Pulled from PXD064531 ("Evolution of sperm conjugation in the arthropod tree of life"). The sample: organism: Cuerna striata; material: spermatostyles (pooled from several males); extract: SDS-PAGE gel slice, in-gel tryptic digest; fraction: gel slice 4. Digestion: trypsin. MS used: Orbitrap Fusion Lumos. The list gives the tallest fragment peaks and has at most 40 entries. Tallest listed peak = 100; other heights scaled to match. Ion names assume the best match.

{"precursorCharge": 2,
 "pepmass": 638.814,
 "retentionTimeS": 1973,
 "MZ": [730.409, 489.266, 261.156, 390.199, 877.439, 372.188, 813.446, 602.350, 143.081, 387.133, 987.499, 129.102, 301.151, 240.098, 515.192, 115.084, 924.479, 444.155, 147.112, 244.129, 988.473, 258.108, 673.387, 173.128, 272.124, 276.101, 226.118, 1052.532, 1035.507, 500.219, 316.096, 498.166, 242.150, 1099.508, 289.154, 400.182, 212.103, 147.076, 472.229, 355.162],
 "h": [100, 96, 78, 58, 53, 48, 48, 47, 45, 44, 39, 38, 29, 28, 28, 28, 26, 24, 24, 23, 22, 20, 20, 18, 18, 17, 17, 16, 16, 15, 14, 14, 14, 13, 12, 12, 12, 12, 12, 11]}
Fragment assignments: [(147.112, "y1"), (261.156, "y2"), (390.199, "y3"), (489.266, "y4"), (602.350, "y5"), (673.387, "y6"), (730.409, "y7"), (877.439, "y8"), (143.081, "b2"), (272.124, "b3"), (400.182, "b4"), (129.102, "y1-H2O"), (372.188, "y3-H2O"), (813.446, "y8-CH4SO"), (987.499, "y9-H2O"), (988.473, "y9-NH3"), (244.129, "a3"), (240.098, "internal EQ-H2O"), (242.150, "internal GAI"), (258.108, "internal EQ"), (276.101, "internal QM[+15.9949]")]
Sequences that fit: {"AAEQM[+15.9949]GAIVENK": "99%"}
PTMs: oxidation on M5
Share of listed intensity explained: 70%
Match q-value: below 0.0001
Protein match: DJ-1/PfpI domain-containing protein (g.25156, A0A1B6FG62)
Residues: 95-106
Precursor neutral mass: 1275.613 Da